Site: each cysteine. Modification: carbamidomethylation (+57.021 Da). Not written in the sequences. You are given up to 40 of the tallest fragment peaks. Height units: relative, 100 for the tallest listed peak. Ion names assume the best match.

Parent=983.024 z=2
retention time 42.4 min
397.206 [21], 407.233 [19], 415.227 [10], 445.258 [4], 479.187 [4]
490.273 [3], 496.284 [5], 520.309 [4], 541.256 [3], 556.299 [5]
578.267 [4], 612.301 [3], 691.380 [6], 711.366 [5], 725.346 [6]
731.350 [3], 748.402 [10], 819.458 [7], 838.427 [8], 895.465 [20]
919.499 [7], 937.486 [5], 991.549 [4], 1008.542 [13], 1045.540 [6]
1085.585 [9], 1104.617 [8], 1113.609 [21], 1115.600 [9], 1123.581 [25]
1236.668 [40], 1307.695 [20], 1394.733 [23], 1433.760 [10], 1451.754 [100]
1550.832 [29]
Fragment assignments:
407.233 → y3+ +PYK
520.309 → y4+ +L
691.380 → y6+ +GN
748.402 → y7+ +G
895.465 → y8+ +F
1008.542 → y9+ +I
1123.581 → y10+ +D
1236.668 → y11+ +L
1307.695 → y12+ +A
1394.733 → y13+ +S
1451.754 → y14+ +G
1550.832 → y15+ +V
415.227 → b4+
1433.760 → y14-H2O+
397.206 → b4-H2O+
496.284 → b5-H2O+
711.366 → b8-H2O+
Assignment: VDVTVGSALDIFGGNLPYK (prob. 0.99)
Mods: none
Calculated monoisotopic mass: 1964.0255 Da
Explained intensity: 75%
Backbone bonds with an ion: 12 of 18
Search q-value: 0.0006
Stretches of unproven order: V1-T4, G14-N15, P17-K19

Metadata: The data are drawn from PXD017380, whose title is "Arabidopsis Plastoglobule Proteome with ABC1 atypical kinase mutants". The specimen is from Arabidopsis thaliana. Experimental condition: strain: Col-0; time: 2.5 weeks growth; medium: soil, 16 hour photoperiod. Protein cleavage by trypsin. Acquisition instrument: Q Exactive.